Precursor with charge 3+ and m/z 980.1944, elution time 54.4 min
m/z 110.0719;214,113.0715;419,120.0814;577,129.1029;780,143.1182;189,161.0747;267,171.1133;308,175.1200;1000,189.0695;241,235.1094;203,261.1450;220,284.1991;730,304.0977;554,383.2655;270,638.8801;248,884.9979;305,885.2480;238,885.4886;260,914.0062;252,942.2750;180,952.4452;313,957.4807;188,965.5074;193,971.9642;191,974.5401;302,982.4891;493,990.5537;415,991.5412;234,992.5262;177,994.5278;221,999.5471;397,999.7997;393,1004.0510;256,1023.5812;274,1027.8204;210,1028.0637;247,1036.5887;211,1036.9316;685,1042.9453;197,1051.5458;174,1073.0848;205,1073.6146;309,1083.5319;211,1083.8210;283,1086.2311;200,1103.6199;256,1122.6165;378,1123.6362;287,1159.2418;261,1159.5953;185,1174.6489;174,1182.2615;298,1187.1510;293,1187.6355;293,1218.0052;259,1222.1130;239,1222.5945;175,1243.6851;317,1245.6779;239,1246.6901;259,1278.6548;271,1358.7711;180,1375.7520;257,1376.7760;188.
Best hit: no confident match

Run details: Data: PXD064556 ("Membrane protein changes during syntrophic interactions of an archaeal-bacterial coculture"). The study covers Nitratidesulfovibrio vulgaris str. Hildenborough and Methanococcus maripaludis S2. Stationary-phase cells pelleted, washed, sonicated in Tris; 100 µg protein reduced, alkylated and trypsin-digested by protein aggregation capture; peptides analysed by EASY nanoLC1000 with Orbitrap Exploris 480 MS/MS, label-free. Recorded for this sample: material: whole cells; medium: CCMA medium, anaerobic, 37 °C; time: stationary phase. Digestion enzyme: trypsin. Measured on Orbitrap Exploris 480 (HCD).